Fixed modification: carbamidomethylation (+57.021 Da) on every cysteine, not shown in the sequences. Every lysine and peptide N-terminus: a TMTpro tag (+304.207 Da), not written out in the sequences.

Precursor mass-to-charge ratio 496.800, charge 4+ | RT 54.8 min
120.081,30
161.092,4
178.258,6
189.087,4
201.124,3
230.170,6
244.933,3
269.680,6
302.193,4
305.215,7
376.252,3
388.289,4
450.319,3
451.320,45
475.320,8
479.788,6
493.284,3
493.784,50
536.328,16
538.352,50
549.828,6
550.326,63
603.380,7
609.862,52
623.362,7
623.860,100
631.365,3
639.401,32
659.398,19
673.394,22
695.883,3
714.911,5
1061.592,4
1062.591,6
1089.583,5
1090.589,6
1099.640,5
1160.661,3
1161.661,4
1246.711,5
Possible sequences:
  AVPREELFVTSK 0.99
PTMs: only the fixed ones; Theoretical neutral mass: 1983.1650 Da; Share of listed intensity explained: 71%; Bonds covered: 8 of 11; Observed mass: 1983.171 Da; Order not fixed by the main ion series: P3-E6
Ions assigned:
  120.08 immonium F
  161.09 internal-TS-CO
  189.09 internal-TS
  201.12 internal-VT
  269.68 y2++
  305.22 cleaved tag
  376.25 b1
  451.32 y1
  475.32 b2
  493.78 b6++
  538.35 y2
  550.33 b7++
  623.86 b8++
  639.40 y3
  673.39 b9++
  714.91 b10-H2O++
  1099.64 b7
  1246.71 b8

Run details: Taxon: Mus musculus. Sample details: material: heart. The digestion used trypsin. Measured on Orbitrap Fusion Lumos (HCD).